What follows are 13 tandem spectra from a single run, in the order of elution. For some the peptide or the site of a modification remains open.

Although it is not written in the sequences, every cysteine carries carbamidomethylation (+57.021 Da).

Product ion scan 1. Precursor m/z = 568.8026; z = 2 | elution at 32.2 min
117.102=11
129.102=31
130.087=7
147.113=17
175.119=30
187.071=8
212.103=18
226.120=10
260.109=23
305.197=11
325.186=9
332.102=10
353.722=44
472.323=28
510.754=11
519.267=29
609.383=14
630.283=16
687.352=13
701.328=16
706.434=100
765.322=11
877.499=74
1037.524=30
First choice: VCGNPHAIIR (99%)
Mass error: -1.2 ppm | From protein: 40S ribosomal protein S29 (A0A3Q7ITW7) | Position in protein: 23-32 | Order taken from the database: G3-N4, A7-I9
Labelled peaks: 175.119 = y1 | 212.103 = int NP | 260.109 = b2 | 305.197 = y5^2+ | 332.102 = int CGN | 353.722 = y6^2+ | 472.323 = y4 | 510.754 = y9-NH3^2+ | 519.267 = y9^2+ | 609.383 = y5 | 706.434 = y6 | 877.499 = y8 | 1037.524 = y9

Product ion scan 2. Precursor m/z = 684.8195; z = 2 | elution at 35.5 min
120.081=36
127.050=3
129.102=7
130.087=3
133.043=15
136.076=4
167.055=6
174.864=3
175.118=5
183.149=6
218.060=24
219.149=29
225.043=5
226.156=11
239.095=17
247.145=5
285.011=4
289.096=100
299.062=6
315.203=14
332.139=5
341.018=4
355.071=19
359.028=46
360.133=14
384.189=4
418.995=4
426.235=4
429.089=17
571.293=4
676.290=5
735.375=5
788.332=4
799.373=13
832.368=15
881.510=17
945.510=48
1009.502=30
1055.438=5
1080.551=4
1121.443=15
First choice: CGAAPITAM[Oxidation]M[Oxidation]SVK (90%)
Mass error: -0.2 ppm | From protein: Pyrophosphate--fructose 6-phosphate 1-phosphotransferase subunit alpha (LOC101246811, A0A3Q7JDF2) | Position in protein: 479-491 | Order taken from the database: C1-G2, P5-I6, T7-K13
Labelled peaks: 129.102 = y1-H2O | 130.087 = y1-NH3 | 133.043 = a1 | 218.060 = b2 | 289.096 = b3 | 315.203 = y3-H2O | 332.139 = a4 | 360.133 = b4 | 735.375 = y7-CH4SO | 799.373 = y7 | 945.510 = y9-CH4SO | 1009.502 = y9 | 1080.551 = y10

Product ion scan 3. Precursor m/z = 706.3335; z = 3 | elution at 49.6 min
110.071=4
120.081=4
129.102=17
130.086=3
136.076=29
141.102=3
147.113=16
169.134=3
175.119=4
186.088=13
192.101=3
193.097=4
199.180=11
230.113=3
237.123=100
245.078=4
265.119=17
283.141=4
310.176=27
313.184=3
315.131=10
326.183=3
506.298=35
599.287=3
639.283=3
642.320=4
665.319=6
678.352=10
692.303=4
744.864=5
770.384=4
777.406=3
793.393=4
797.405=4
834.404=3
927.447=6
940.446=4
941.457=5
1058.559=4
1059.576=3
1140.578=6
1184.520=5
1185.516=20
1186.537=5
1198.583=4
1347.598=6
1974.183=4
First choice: TYGQELNNGPEHVGDPVYK (99%)
Mass error: -3.5 ppm | From protein: Chorismate mutase (A0A3Q7FBA0) | Position in protein: 219-237 | Order taken from the database: T1-Y2, G3-Q4, E5-N8, P10-H12, G14-D15, P16-V17
Labelled peaks: 110.071 = imm H | 129.102 = y1-H2O | 130.086 = y1-NH3 | 136.076 = imm Y | 147.113 = y1 | 186.088 = int GQ | 237.123 = a2 | 265.119 = b2 | 310.176 = y2 | 315.131 = int GQE | 506.298 = y4 | 599.287 = y11^2+ | 678.352 = y6 | 777.406 = y7 | 834.404 = y15^2+ | 1140.578 = y10 | 1185.516 = b11-H2O

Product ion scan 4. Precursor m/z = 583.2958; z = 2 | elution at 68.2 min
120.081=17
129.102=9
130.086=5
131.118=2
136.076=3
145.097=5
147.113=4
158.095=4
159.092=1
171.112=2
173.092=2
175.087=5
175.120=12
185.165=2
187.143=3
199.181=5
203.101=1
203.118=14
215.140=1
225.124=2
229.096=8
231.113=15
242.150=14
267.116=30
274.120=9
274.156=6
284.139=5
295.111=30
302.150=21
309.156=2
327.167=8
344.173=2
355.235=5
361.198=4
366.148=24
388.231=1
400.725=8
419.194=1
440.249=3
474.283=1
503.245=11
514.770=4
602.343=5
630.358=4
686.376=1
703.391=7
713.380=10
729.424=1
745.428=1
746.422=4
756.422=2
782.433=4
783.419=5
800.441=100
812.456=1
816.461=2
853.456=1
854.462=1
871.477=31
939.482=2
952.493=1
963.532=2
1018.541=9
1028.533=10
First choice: M[Oxidation]FAPTQIWR (99%)
Mass error: +1.8 ppm | From protein: Large ribosomal subunit protein uL4 C-terminal domain-containing protein (A0A3Q7IMU3) | Position in protein: 135-143 | Order taken from the database: none
Labelled peaks: 120.081 = imm F | 158.095 = y1-NH3 | 159.092 = imm W | 175.120 = y1 | 231.113 = b2-CH4SO | 267.116 = a2 | 295.111 = b2 | 302.150 = b3-CH4SO | 309.156 = int PTQ-H2O | 327.167 = int PTQ | 344.173 = y2-NH3 | 361.198 = y2 | 366.148 = b3 | 400.725 = y6^2+ | 440.249 = int PTQI | 474.283 = y3 | 602.343 = y4 | 703.391 = y5 | 782.433 = y6-H2O | 783.419 = y6-NH3 | 800.441 = y6 | 854.462 = y7-NH3 | 871.477 = y7 | 1018.541 = y8
Looks chimeric with: IQLVPLPSDGK, charge 2, m/z 583.85; its peaks: 147.113 = y1 | 242.150 = b2 | 355.235 = b3 | 503.245 = y5 | 713.380 = y7 | 812.456 = y8

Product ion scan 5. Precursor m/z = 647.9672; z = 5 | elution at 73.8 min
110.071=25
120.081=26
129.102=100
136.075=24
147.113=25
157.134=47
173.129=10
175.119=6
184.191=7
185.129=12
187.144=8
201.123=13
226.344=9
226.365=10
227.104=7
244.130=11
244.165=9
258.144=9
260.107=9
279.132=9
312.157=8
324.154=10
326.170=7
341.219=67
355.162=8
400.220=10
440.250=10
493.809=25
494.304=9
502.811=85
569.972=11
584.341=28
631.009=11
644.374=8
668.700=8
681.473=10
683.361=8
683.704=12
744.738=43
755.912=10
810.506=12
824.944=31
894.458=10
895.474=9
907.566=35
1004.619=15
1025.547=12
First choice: AIKDGVPVDKPIYNHVSGLLDPPEVIKPPK (90%)
Mass error: -0.6 ppm | From protein: Phosphoribulokinase (LOC101255322, A0A3Q7HR13) | Position in protein: 140-169 | Order taken from the database: A1-I2, K3-V6, P7-D9, K10-N14, H15-G18, L20-D21, V25-K27
Labelled peaks: 110.071 = imm H | 129.102 = y1-H2O | 136.075 = imm Y | 147.113 = y1 | 157.134 = a2 | 185.129 = b2 | 227.104 = int PE | 244.130 = int KD | 244.165 = y2 | 258.144 = int SGL | 312.157 = int PVD | 324.154 = int PPE | 326.170 = int LDP | 341.219 = y3 | 400.220 = int KDGV | 440.250 = int PVDK | 493.809 = y9-H2O^2+ | 494.304 = y9-NH3^2+ | 502.811 = y9^2+ | 584.341 = b6 | 631.009 = b18^3+ | 644.374 = parent-H2O^5+ | 668.700 = b19^3+ | 681.473 = y6 | 744.738 = b21^3+ | 755.912 = b14^2+ | 810.506 = y7 | 895.474 = b9 | 907.566 = y8 | 1004.619 = y9

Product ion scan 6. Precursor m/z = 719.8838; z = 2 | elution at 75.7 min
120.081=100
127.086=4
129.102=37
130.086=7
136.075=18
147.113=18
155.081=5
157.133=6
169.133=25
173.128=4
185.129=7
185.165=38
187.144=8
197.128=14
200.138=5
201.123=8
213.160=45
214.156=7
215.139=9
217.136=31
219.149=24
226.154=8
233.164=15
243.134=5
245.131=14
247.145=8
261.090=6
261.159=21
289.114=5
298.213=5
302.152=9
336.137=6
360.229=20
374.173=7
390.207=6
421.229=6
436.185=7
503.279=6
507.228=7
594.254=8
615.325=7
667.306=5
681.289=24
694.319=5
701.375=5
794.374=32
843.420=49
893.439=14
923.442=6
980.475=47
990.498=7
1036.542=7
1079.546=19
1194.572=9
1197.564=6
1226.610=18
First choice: VIFVSVISSACEK (99%)
Mass error: -0.5 ppm | From protein: Pentacotripeptide-repeat region of PRORP domain-containing protein (LOC101250372, A0A3Q7FF92) | Position in protein: 303-315 | Order taken from the database: V1-I2, C11-E12
Labelled peaks: 120.081 = imm F | 129.102 = y1-H2O | 130.086 = y1-NH3 | 147.113 = y1 | 173.128 = int IS-CO | 185.165 = a2 | 201.123 = int IS | 213.160 = b2 | 219.149 = int FV-CO | 233.164 = int IF-CO | 247.145 = int FV | 261.159 = int IF | 360.229 = b3 | 436.185 = y3 | 507.228 = y4 | 594.254 = y5 | 681.289 = y6 | 794.374 = y7 | 893.439 = y8 | 980.475 = y9 | 1079.546 = y10 | 1226.610 = y11

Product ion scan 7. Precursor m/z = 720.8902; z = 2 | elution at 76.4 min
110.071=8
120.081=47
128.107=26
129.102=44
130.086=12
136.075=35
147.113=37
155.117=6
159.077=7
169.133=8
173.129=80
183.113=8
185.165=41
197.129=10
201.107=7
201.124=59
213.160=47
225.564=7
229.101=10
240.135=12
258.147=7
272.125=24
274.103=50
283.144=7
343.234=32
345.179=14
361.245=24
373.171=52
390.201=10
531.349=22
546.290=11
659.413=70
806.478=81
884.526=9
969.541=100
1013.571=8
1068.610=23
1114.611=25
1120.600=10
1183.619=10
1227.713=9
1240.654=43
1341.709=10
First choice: VTGDVYFGAGITLK (99%)
Mass error: -0.1 ppm | From protein: UTP--glucose-1-phosphate uridylyltransferase (A0A3Q7GKC8) | Position in protein: 432-445 | Order taken from the database: G8-A9, G10-I11, T12-L13
Labelled peaks: 120.081 = imm F | 129.102 = y1-H2O | 130.086 = y1-NH3 | 136.075 = imm Y | 147.113 = y1 | 159.077 = int TG | 173.129 = a2 | 183.113 = b2-H2O | 201.124 = b2 | 240.135 = b3-H2O | 258.147 = b3 | 272.125 = int GDV | 274.103 = int TGD | 343.234 = y3-H2O | 345.179 = a4 | 361.245 = y3 | 373.171 = b4 | 531.349 = y5 | 659.413 = y7 | 806.478 = y8 | 969.541 = y9 | 1068.610 = y10 | 1183.619 = y11 | 1240.654 = y12 | 1341.709 = y13

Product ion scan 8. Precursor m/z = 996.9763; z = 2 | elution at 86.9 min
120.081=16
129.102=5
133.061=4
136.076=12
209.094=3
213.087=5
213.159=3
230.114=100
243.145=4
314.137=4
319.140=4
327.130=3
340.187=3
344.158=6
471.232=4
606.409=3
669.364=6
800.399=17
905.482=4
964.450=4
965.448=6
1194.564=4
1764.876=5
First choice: NKSPEIMPSINGFFSNPN (90%)
Mass error: -1.5 ppm | From protein: B12D protein (LOC101265497, A0A3Q7F9Y0) | Position in protein: 74-91 | Order taken from the database: N1-K2, S3-I6, P8-S15
Labelled peaks: 120.081 = imm F | 133.061 = y1 | 213.087 = y2-NH3 | 230.114 = y2 | 243.145 = b2 | 314.137 = int SPE | 319.140 = int NGF | 327.130 = y3-NH3 | 340.187 = int PEI | 344.158 = y3 | 471.232 = int PEIM | 669.364 = b6 | 800.399 = b7

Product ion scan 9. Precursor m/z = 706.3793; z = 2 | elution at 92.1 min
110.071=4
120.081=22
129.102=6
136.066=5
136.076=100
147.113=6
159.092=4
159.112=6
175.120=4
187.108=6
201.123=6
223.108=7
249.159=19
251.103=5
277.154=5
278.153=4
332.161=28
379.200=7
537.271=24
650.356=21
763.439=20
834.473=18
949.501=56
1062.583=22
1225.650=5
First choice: VSYIDAILGTTMK (99%)
Mass error: +0.8 ppm | From protein: Uncharacterized protein (LOC101246094, A0A3Q7EQV5) | Position in protein: 355-367 | Order taken from the database: V1-S2, G9-T10
Labelled peaks: 129.102 = y1-H2O | 136.076 = imm Y | 147.113 = y1 | 159.112 = a2 | 187.108 = b2 | 223.108 = int SY-CO | 249.159 = int YI-CO | 251.103 = int SY | 277.154 = int YI | 278.153 = y2 | 332.161 = b3-H2O | 379.200 = y3 | 537.271 = y5 | 650.356 = y6 | 763.439 = y7 | 834.473 = y8 | 949.501 = y9 | 1062.583 = y10 | 1225.650 = y11

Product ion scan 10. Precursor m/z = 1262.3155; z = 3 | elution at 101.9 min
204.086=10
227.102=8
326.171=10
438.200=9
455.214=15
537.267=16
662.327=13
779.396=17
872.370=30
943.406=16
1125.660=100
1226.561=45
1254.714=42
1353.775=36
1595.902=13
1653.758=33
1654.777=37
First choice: GCDGVFHVASPVPSGSVPNPEVELVEPAVNGTLNVLK (60%)
Labelled peaks: 227.102 = int PE | 326.171 = int PEV | 438.200 = int PNPE | 455.214 = int PEVE | 537.267 = int PNPEV | 872.370 = b8 | 943.406 = b9 | 1125.660 = y11 | 1226.561 = b12 | 1254.714 = y12 | 1353.775 = y13 | 1595.902 = y15 | 1653.758 = b17

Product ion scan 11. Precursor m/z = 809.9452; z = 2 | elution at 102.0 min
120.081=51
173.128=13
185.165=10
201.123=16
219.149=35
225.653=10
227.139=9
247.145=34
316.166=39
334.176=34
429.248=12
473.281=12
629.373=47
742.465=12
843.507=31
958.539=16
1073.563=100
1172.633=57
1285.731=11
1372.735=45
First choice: VFSLVDDTIGVLAGGR (99%)
Mass error: +2.0 ppm | From protein: Phosphotransferase (LOC101249034, A0A3Q7FYU5) | Position in protein: 230-245 | Order taken from the database: V1-F2, G10-V11, L12-R16
Labelled peaks: 120.081 = imm F | 173.128 = int SL-CO | 201.123 = int SL | 219.149 = a2 | 247.145 = b2 | 316.166 = b3-H2O | 334.176 = b3 | 429.248 = b4-H2O | 473.281 = y5 | 629.373 = y7 | 742.465 = y8 | 843.507 = y9 | 958.539 = y10 | 1073.563 = y11 | 1172.633 = y12 | 1285.731 = y13 | 1372.735 = y14

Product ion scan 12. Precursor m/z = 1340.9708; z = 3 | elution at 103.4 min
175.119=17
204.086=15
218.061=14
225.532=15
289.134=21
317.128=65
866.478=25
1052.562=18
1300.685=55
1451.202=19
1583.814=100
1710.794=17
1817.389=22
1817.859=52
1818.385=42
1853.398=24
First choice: CGVAGGVEDIYGEDRATEDQTITPWTFSVASGYSLLR (90%)
Mass error: +1.5 ppm | From protein: Malic enzyme (LOC101249193, A0A3Q7IK00) | Position in protein: 21-57 | Order taken from the database: C1-G2, G5-V7, E8-T23, P24-W25, T26-F27, S28-V29, A30-L36
Labelled peaks: 175.119 = y1 | 218.061 = b2 | 289.134 = a3 | 317.128 = b3 | 866.478 = y8 | 1052.562 = y10 | 1300.685 = y12 | 1583.814 = y14 | 1710.794 = y30^2+ | 1817.389 = y33^2+

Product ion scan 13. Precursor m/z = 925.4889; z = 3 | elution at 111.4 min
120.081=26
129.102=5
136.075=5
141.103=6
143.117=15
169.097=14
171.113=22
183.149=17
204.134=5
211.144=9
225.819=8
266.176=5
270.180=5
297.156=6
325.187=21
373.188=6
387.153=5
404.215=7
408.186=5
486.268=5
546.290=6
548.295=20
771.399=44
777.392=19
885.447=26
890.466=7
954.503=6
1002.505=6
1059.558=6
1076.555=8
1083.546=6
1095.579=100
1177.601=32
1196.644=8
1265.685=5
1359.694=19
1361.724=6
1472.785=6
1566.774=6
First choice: GSAGYVFNTILAPAFGLPLNPQAAAEGK (90%)
Mass error: +0.3 ppm | From protein: glutathione transferase (LOC101265520, A0A3Q7JBS2) | Position in protein: 110-137 | Order taken from the database: G1-F15, P18-L19, P21-Q22, A25-E26, G27-K28
Labelled peaks: 120.081 = imm F | 129.102 = y1-H2O | 136.075 = imm Y | 141.103 = int AP-CO | 169.097 = int AP | 183.149 = int LP-CO | 204.134 = y2 | 211.144 = int LP | 297.156 = int PQA | 325.187 = int PLN | 373.188 = int PAFG | 404.215 = y4 | 486.268 = int PAFGL | 546.290 = y6 | 548.295 = y11^2+ | 771.399 = y8 | 885.447 = y9 | 1095.579 = y11 | 1177.601 = b12-NH3 | 1265.685 = y13 | 1566.774 = b16
Looks chimeric with: AVVGEEALSSEDLLYLEFLDKFER, charge 3, m/z 924.80; its peaks: 171.113 = b2 | 270.180 = b3 | 954.503 = y7 | 1083.546 = y8 | 1359.694 = y10 | 1472.785 = y11

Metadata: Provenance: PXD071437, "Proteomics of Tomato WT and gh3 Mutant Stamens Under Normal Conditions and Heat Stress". Sample species: Solanum lycopersicum. Conditions of this sample: strain: Micro-Tom; material: stamens from 10 mm floral buds. Proteolysis: trypsin. MS/MS acquired on Q Exactive.